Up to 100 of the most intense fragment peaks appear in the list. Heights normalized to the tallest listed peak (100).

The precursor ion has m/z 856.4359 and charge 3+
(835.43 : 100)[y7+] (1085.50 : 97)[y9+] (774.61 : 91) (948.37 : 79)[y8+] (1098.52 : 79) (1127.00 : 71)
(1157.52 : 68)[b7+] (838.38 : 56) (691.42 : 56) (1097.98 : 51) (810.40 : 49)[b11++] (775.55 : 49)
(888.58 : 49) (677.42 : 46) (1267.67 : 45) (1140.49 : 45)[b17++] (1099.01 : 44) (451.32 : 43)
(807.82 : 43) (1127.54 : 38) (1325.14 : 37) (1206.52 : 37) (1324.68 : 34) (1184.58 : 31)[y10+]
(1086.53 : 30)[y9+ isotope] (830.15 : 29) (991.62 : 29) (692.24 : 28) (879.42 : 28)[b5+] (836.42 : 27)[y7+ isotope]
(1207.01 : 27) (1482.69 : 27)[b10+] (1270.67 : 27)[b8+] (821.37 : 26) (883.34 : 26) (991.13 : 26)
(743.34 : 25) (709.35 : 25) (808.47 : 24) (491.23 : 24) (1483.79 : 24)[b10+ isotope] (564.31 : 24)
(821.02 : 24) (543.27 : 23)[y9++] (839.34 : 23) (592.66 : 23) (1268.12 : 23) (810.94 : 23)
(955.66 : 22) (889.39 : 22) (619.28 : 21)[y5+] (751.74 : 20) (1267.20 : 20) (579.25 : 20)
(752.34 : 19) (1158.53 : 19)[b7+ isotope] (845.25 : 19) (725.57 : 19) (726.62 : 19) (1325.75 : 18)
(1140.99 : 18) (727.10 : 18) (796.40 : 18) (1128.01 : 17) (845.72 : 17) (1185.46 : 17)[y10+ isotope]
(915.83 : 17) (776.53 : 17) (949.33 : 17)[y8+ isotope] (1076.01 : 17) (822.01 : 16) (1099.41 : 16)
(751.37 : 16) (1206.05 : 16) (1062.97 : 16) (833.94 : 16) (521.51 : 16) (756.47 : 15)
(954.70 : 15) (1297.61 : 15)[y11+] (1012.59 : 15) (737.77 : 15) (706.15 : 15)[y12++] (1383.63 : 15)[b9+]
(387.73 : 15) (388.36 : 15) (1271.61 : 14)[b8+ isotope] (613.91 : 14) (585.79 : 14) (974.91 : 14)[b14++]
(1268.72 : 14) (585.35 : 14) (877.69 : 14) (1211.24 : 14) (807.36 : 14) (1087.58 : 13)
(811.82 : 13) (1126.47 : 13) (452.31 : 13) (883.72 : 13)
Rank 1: [+304.2071]-LTMNDYDILVHLSESDELR
Probability correct: 0.99
Modified residues: a TMTpro tag on the N-terminus
Formula: C105[13C]7H180N26[15N]2O38S
Calculated monoisotopic mass: 2566.2910 Da
Precursor mass error: -2.0 ppm
Matched intensity: 29%
Organism: Streptomyces formicae
Cleavage: one end was not made by the enzyme
Order not fixed by the main ion series: L1-D5, Y6-D7, S13-E14, S15-E17, L18-R19

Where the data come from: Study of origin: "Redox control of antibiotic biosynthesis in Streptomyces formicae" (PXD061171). Species: Streptomyces formicae. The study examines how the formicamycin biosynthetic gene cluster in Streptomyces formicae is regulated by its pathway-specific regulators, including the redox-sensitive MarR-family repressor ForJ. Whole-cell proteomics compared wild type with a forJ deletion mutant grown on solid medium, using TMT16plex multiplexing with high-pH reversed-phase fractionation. Experimental condition: material: whole-cell biomass; medium: SFM agar; time: 5 days growth. Proteolysis: trypsin. Note that the data were acquired on Orbitrap Eclipse with CID fragmentation. Fragments were measured at unit resolution, so match them within 0.5 m/z.